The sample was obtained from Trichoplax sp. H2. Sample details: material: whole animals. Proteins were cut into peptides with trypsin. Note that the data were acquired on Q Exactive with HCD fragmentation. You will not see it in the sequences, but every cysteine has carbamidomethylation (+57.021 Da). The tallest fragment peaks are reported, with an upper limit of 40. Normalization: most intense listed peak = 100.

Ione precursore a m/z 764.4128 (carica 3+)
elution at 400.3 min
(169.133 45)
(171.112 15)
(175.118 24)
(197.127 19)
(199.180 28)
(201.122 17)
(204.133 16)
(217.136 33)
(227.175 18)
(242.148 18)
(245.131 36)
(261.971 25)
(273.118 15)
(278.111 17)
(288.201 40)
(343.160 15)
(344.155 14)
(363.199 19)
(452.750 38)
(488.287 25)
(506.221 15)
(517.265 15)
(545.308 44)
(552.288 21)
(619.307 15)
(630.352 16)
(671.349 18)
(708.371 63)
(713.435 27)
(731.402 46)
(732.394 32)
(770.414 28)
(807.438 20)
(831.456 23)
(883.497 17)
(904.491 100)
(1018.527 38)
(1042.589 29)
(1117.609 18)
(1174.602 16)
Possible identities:
1. YGGIDILVSNAAVNPVYGPMLK (confidence 90%)
PTMs: none | Monoisotopic mass: 2290.2031 Da | Precursor mass error: +5.9 ppm | Bonds covered: 12 of 21 | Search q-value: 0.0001 | Neutral mass: 2290.217 Da
Peak assignments:
169.133	internal PV-CO
171.112	internal GI
197.127	internal PV
199.180	internal IL-CO
217.136	internal ML-CO
227.175	internal IL
242.148	internal AAV
245.131	internal ML
273.118	internal SNA
278.111	b3
343.160	internal GGID
344.155	internal SNAA
452.750	y8²⁺
488.287	y4
506.221	b5
545.308	y5
619.307	b6
708.371	y6
732.394	b7
807.438	y7
831.456	b8
904.491	y8
1018.527	y9
1117.609	y10
1174.602	b12